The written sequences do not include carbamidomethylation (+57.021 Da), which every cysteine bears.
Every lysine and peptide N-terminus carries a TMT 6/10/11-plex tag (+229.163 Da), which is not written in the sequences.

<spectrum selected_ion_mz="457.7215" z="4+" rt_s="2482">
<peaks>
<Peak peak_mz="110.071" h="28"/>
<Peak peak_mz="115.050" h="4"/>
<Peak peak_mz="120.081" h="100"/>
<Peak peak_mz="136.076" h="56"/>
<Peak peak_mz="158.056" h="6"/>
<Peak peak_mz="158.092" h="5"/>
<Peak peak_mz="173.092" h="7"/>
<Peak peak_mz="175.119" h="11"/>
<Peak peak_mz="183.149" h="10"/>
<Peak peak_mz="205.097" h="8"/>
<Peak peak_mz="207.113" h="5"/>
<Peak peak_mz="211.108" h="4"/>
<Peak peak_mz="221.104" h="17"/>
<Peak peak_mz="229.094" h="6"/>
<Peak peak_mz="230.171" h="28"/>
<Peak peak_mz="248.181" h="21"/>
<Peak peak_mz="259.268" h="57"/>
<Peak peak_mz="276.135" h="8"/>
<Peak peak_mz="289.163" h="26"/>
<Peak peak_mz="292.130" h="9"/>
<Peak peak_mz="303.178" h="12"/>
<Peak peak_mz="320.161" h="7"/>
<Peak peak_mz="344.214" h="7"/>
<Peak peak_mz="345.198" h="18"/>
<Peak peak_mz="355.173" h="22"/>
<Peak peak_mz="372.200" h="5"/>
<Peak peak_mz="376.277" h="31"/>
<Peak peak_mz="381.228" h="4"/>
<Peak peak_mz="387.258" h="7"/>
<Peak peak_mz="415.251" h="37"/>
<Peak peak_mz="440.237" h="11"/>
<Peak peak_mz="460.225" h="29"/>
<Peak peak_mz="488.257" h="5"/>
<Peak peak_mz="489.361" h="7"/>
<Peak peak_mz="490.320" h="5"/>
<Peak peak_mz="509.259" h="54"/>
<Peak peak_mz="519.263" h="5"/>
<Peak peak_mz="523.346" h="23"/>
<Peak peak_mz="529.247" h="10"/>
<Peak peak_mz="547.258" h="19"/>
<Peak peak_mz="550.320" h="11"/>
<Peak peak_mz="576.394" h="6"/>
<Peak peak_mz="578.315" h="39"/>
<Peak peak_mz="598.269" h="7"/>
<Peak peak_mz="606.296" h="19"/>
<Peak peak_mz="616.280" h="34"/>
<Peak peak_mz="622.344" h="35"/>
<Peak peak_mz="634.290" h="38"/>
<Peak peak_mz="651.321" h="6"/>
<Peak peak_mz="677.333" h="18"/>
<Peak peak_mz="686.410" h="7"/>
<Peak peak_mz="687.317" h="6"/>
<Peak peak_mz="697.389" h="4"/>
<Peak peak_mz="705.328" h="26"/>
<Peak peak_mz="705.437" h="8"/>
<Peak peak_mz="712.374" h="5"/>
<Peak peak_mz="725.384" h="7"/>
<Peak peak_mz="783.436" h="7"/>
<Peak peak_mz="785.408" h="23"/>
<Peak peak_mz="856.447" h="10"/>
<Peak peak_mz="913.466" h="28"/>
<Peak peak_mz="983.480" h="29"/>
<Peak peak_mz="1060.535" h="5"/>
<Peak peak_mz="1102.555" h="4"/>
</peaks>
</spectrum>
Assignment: no confident match
Neutral mass: 1826.857 Da

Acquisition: Species sampled: Bacillus subtilis PY79. Sample details: strain: PY79; material: mature spores; extract: high pH reversed-phase peptide fraction; fraction: 3. The peptides result from digestion with trypsin. MS instrument: Orbitrap Fusion.